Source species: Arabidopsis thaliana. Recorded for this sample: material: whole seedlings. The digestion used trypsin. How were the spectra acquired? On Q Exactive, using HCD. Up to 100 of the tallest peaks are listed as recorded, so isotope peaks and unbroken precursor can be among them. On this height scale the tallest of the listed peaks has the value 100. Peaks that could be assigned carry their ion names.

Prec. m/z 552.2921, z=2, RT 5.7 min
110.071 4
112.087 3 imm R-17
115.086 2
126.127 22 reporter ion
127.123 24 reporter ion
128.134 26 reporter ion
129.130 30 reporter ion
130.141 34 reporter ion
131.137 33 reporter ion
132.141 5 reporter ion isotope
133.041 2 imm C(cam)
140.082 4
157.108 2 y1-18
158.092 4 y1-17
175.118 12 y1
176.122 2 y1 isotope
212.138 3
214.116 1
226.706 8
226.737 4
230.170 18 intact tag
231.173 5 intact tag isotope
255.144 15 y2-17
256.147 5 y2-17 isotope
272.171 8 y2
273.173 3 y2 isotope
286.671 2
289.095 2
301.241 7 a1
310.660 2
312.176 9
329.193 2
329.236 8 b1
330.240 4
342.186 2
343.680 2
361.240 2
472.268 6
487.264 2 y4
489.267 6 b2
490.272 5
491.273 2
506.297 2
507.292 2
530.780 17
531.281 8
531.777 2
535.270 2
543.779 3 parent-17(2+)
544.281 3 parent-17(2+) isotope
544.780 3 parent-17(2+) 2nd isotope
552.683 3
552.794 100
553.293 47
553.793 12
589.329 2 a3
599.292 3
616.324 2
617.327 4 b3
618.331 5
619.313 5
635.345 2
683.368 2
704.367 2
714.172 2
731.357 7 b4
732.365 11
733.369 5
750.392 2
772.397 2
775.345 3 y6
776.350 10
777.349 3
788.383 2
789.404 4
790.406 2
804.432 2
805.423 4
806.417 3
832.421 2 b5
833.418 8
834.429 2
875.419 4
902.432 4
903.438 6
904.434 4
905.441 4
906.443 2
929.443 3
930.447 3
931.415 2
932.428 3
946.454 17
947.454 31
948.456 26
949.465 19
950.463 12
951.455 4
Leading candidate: [TMT6plex]-VC[Carbamidomethyl]QNTPR (0.99)
Molecular formula: C42[13C]4H79N14[15N]O14S
Precursor error: -5.4 ppm
Share of listed intensity explained: 38%
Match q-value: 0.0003
Precursor neutral mass: 1102.570 Da
Residues whose order the peaks leave open: none